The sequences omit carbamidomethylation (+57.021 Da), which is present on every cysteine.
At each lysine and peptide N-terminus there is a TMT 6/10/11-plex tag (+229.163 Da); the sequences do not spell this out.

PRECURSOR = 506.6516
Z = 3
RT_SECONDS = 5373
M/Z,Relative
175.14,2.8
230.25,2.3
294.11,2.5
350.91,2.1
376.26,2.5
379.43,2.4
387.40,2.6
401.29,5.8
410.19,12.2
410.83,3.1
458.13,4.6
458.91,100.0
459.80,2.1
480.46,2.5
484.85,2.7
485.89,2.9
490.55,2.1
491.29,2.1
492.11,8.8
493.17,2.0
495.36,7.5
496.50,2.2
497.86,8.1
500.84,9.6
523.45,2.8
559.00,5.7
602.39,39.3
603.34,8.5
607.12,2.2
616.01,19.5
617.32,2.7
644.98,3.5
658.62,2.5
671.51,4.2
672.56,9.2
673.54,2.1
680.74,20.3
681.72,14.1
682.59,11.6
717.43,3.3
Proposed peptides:
- RDLFGLSVLIR (60%)
- something unlisted (40%)
Matched peaks:
ion	m/z
y(1)	175.14
y(6)++	350.91
y(7)++	379.43
y(3)	401.29
b(5)++	410.19
b(9)++	616.01
b(10)++	672.56

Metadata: Organism of origin: Mus musculus. The digestion used trypsin. Which instrument and fragmentation? Orbitrap Fusion Lumos and CID. MS2 resolution: low (0.5 m/z tolerance).